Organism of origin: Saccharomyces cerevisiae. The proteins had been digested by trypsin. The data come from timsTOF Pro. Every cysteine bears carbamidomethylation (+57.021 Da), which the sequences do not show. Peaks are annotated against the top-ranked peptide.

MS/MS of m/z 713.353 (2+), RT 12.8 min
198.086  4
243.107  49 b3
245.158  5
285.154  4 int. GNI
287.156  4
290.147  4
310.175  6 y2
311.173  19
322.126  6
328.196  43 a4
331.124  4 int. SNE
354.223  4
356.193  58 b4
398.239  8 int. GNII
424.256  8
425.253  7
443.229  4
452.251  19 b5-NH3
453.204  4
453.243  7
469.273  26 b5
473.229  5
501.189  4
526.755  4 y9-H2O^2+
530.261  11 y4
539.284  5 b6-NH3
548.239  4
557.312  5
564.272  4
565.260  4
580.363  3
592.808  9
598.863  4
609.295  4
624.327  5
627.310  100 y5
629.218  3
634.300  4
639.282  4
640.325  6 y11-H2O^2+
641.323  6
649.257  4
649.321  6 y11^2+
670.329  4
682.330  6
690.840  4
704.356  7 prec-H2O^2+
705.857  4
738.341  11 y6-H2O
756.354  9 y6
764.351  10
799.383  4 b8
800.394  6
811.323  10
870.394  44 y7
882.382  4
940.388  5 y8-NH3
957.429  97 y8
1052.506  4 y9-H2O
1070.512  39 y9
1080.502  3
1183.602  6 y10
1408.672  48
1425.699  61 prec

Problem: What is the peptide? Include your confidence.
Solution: {"AGNIISNEPGYYK": 0.99}

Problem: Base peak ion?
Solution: The ion y5 accounts for m/z 627.310: the last 5 residues (PGYYK), charge 1+.